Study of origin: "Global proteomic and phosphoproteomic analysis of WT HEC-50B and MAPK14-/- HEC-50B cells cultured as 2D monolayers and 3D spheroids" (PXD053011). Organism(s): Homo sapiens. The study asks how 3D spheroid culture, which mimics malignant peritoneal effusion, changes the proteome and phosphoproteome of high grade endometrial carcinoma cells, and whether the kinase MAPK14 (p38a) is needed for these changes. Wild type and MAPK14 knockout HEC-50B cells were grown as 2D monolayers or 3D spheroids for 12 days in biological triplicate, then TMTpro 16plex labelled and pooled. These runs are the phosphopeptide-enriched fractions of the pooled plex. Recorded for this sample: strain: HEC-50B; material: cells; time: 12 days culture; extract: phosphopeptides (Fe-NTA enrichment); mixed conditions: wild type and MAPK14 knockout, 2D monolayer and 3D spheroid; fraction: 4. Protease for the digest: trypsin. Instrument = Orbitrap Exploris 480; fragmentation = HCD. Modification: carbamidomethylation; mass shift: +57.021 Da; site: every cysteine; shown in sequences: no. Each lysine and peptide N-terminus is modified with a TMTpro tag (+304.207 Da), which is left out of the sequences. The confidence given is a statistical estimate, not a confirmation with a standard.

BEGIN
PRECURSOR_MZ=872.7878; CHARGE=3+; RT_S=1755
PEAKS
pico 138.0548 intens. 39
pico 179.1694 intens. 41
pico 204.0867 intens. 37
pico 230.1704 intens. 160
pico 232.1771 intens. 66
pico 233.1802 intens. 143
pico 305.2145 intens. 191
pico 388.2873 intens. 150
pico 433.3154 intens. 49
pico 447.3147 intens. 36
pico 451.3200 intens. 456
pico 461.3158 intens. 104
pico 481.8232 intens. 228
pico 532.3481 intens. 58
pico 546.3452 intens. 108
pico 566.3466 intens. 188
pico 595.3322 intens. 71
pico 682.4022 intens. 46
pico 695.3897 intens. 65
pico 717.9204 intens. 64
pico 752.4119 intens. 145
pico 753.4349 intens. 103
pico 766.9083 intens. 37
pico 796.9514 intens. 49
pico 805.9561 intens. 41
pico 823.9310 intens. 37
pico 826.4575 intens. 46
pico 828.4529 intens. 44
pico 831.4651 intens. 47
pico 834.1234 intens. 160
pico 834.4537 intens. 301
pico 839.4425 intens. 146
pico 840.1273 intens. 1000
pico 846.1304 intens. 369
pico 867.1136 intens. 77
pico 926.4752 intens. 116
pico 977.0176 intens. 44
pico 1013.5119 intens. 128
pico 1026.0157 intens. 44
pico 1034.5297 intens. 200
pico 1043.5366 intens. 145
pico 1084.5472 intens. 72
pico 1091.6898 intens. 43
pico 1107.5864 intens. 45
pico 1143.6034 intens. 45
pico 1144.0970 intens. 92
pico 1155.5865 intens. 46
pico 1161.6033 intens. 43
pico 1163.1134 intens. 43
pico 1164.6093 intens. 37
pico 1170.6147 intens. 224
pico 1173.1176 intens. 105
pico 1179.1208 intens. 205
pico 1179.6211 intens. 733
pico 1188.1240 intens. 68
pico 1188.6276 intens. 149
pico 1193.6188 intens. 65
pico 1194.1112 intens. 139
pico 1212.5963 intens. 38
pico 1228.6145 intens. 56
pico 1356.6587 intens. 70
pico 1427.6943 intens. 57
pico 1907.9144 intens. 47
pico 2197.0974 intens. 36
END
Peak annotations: 305.2145 = intact tag, 447.3147 = b2^2, 451.3200 = y1, 461.3158 = b1, 481.8232 = b3-98^2, 546.3452 = b4-98^2, 566.3466 = y2, 595.3322 = b4^2, 682.4022 = b8-98^2, 695.3897 = y3, 717.9204 = b9-98^2, 752.4119 = y4, 753.4349 = b10-98^2, 766.9083 = b9^2, 796.9514 = b11-98^2, 839.4425 = y5, 840.1273 = prec-98^3, 867.1136 = prec-17^3, 926.4752 = y6, 977.0176 = b15-98^2, 1013.5119 = y7, 1026.0157 = b15^2, 1034.5297 = b16-98^2, 1084.5472 = y8, 1091.6898 = b4-98, 1155.5865 = y9, 1212.5963 = y10, 1356.6587 = y12, 1427.6943 = y13
Leading candidate: RKS[Phospho]EAGSGAASSSGEDK (secure, 99%)
Modified residues: phosphorylation on S3 | Calculated mass: 2615.3374 Da | Error: +1.6 ppm | Matched intensity: 49% | Bond coverage: 14 of 16 | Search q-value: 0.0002 | Species: Homo sapiens | Measured neutral mass: 2615.342 Da | Residues whose order the peaks leave open: S3-E4, G6-S7